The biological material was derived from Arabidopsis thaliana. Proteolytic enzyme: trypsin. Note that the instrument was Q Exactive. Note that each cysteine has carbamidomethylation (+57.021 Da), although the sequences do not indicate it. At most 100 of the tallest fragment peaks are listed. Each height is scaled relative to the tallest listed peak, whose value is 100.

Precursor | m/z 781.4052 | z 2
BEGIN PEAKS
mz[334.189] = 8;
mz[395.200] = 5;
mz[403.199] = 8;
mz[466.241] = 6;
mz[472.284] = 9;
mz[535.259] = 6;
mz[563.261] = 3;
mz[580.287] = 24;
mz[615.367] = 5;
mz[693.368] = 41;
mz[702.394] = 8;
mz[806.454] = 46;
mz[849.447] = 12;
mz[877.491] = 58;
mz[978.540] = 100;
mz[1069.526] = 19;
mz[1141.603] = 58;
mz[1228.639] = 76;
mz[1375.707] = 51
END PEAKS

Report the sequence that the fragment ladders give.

Precursor neutral mass is 1560.796 Da (m/z 781.4052, charge state 2+).

y ladder as read from the C-terminus, with water plus a proton (19.018) as the base:
y? 395.200: +376.182 = a gap that this step does not resolve
y? 466.241: +71.041 = A
y? 580.287: +114.046 = N
y? 693.368: +113.081 = L/I
y? 806.454: +113.086 = L/I
y? 877.491: +71.037 = A
y? 978.540: +101.049 = T
y? 1141.603: +163.063 = Y
y? 1228.639: +87.036 = S
y? 1375.707: +147.068 = F
From: last y ion; to: whole peptide (MH+); difference: 186.10 = maybe W, or S + V; order not shown

Together the steps give [186.10 Da]FSYTALLNA[376.182 Da], with each open stretch written as its mass. L stands for leucine or isoleucine, which have the same mass.

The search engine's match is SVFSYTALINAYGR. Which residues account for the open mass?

SV accounts for the 186.10 gap (calc. 186.100).
YGR accounts for the 376.182 gap (calc. 376.186).
The peptide's calculated mass is 1560.794 Da.

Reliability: very high
Peaks accounted for: y3 at 395.200 | b4-H2O at 403.199 | y4 at 466.241 | y5-NH3 at 563.261 | y5 at 580.287 | y6 at 693.368 | y7 at 806.454 | y8 at 877.491 | y9 at 978.540 | y10 at 1141.603 | y11 at 1228.639 | y12 at 1375.707